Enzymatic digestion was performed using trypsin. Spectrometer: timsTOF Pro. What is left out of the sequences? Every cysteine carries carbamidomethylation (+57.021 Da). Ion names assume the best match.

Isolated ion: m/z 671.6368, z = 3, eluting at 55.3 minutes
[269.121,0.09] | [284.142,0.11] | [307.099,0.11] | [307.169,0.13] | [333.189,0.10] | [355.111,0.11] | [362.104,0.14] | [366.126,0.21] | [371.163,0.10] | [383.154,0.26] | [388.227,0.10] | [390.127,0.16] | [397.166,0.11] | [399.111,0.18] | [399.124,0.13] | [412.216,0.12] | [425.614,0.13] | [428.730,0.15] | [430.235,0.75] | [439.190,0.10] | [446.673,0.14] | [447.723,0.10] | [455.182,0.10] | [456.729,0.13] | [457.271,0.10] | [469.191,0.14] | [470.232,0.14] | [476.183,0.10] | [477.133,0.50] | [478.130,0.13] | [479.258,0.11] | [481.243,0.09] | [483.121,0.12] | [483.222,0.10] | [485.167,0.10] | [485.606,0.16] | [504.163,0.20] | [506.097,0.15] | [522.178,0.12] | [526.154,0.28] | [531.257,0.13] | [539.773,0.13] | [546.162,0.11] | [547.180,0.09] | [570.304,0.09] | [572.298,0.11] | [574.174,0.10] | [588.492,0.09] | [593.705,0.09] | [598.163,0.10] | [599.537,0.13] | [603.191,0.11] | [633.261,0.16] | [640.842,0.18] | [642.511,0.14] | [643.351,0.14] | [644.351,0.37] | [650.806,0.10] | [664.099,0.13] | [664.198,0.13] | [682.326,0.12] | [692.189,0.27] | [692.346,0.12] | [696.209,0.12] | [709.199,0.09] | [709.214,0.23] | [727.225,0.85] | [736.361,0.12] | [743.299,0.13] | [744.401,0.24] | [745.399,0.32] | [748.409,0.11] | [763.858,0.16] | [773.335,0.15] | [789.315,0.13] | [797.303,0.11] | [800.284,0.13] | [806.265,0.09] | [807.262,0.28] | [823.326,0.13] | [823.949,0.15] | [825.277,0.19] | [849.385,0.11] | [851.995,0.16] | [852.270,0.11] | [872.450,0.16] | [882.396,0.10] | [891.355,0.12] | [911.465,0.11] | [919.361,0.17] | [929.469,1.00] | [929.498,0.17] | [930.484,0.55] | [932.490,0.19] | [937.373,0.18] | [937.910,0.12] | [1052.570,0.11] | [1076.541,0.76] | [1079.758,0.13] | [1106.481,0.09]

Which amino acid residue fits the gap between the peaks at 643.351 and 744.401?
The gap comes to 101.050. The residue that fits is threonine (T), residue mass 101.048.

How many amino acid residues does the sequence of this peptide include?
17 amino acid residues.

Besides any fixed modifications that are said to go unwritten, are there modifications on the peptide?
No, nothing to report.

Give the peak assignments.
mz,ion
333.189,y2
430.235,y3
643.351,y5
744.401,y6
872.450,y7
929.498,y8
1076.541,y9
366.126,b3
526.154,b4
727.225,b6
937.373,b8
911.465,y8-H2O
456.729,y8-NH3++
692.346,y12-NH3++
709.214,b6-H2O
806.265,b7-H2O
807.262,b7-NH3
919.361,b8-H2O
412.216,int(SNPL)
477.133,int(DCSN)

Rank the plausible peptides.
SYDCSNPLFGQTVNPWK, 0.99

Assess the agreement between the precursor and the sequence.
Theoretical m/z 671.6439; mass error -10.5 ppm.

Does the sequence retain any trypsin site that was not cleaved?
Count: 0.

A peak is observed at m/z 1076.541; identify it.
At m/z 1076.541: y9, corresponding to the last 9 residues (FGQTVNPWK), charge 1+.

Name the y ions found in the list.
y2, y3, y5, y6, y7, y8 and y9.